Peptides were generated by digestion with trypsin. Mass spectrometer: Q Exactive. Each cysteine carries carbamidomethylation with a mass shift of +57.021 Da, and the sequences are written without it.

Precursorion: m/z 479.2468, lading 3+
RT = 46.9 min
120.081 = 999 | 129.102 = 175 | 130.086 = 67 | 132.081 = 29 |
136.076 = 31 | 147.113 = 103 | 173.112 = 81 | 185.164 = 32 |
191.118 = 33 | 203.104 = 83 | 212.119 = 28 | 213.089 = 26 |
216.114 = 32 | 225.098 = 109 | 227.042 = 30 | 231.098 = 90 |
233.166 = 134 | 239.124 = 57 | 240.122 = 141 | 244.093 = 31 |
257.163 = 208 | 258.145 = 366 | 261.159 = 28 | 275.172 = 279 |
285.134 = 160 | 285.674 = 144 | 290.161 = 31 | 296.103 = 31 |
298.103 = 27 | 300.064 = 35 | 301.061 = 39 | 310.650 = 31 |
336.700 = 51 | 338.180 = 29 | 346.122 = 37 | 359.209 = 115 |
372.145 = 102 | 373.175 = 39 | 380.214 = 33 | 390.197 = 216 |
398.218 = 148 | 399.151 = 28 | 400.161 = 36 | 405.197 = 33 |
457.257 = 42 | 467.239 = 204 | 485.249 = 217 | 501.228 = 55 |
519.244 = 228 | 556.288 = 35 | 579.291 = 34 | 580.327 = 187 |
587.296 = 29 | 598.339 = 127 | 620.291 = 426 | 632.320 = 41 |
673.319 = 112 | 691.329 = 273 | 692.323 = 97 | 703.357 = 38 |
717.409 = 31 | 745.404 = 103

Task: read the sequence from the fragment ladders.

Precursor m/z = 479.2468, charge = 3+, neutral mass = 1434.719 Da.

y series, read from the C-terminus, starting from water plus a proton (19.018):
y1 147.113: +128.095 = K
y2 275.172: +128.059 = Q
y3 390.197: +115.025 = D
y4 519.244: +129.047 = E
y5 620.291: +101.047 = T
y6 691.329: +71.038 = A
MH+ exceeds the last y ion by 744.40, corresponding to an open gap

For the b series, read from the N-terminus and start from a proton (1.007):
b2 261.159: +260.152 = perhaps F + L/I (order unknown)
b3 398.218: +137.059 = H
b4 485.249: +87.031 = S
b5 598.339: +113.090 = L/I
b6 745.404: +147.065 = F

Result: [260.152 Da]HSLFATEDQK, incomplete where a mass is shown. L = Leu or Ile.

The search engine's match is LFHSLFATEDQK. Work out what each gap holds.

The gap of 260.152 is LF, calculated 260.152.
Its calculated mass is 1434.714 Da, and the precursor gives 1434.719.

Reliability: 99%
Fragment matches:
- Imm-F, 120.08
- y(1)-H2O, 129.10
- y(1)-NH3, 130.09
- y(1), 147.11
- int. TE-CO, 203.10
- int. TE-H2O, 213.09
- int. HS, 225.10
- int. TE, 231.10
- a(2), 233.17
- int. DQ, 244.09
- y(2)-H2O, 257.16
- y(2)-NH3, 258.15
- b(2), 261.16
- y(2), 275.17
- int. FH, 285.13
- y(5)++, 310.65
- int. HSL, 338.18
- int. TED, 346.12
- y(3)-NH3, 373.18
- b(3)-H2O, 380.21
- y(3), 390.20
- b(3), 398.22
- a(4), 457.26
- b(4)-H2O, 467.24
- b(4), 485.25
- y(4)-H2O, 501.23
- y(4), 519.24
- y(10)-H2O++, 579.29
- b(5)-H2O, 580.33
- b(5), 598.34
- y(5), 620.29
- y(6)-H2O, 673.32
- y(6), 691.33
- a(6), 717.41
- b(6), 745.40